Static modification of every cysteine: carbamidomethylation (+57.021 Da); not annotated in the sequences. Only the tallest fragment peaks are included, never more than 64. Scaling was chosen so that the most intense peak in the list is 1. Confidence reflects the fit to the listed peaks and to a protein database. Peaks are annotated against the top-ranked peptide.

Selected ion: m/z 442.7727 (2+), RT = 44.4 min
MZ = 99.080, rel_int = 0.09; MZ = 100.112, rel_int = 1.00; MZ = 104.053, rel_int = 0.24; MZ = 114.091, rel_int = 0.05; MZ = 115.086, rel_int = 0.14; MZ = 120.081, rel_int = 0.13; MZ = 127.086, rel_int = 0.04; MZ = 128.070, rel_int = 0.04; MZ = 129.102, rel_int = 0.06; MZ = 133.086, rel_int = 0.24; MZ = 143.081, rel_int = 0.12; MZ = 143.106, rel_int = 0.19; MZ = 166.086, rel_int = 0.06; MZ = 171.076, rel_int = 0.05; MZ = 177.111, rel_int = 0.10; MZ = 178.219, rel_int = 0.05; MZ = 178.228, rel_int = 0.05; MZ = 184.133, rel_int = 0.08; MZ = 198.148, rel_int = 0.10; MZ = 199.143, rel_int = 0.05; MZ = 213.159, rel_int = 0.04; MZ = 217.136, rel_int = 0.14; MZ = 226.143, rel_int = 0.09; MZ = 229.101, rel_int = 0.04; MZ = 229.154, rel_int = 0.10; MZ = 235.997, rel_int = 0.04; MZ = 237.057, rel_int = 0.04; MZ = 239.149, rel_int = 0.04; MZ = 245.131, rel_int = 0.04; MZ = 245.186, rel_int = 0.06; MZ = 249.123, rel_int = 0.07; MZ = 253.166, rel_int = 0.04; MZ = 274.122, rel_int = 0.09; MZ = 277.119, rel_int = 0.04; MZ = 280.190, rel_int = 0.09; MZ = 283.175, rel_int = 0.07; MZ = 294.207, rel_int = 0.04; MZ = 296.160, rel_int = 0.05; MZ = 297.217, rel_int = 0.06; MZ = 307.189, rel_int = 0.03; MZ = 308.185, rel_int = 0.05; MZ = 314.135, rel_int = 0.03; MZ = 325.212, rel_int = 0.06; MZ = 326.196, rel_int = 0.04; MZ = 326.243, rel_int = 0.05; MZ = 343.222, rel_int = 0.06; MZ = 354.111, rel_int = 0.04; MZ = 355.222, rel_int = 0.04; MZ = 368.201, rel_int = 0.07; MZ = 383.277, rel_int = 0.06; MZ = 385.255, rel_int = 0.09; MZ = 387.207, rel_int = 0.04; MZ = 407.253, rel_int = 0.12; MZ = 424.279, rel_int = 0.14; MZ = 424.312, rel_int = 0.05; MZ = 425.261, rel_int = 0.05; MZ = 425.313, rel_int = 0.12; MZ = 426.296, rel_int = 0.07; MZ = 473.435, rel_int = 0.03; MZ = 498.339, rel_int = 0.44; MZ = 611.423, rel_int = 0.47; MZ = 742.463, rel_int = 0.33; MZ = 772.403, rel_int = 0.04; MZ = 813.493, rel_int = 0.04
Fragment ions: 229.154 (y(2)+ +PL); 385.255 (y(3)+ +R); 498.339 (y(4)+ +I); 611.423 (y(5)+ +L); 742.463 (y(6)+ +M); 813.493 (y(7)+ +A); 407.253 (y(7)++); 143.081 (b(2)+ +AA); 274.122 (b(3)+ +M); 387.207 (b(4)+ +L); 114.091 (y(1)-H2O+); 115.086 (a(2)+); 383.277 (int LIR); 104.053 (Imm-M)
Candidates, best first:
* AAMLIRPL: secure, 99%
Modified residues: none; Calculated monoisotopic mass: 883.5313 Da; Share of listed intensity explained: 35%; Bonds covered: 6 of 7; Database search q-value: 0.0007; Protein match: Angiopoietin-related protein 6 (ANGPTL6, Q8NI99); Position in protein: 461-468; Observed mass: 883.531 Da; Residues whose order the peaks leave open: P7-L8

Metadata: Sample origin: Homo sapiens. Protease for the digest: trypsin. The instrument in this experiment was Orbitrap Fusion Lumos; ions were fragmented by HCD.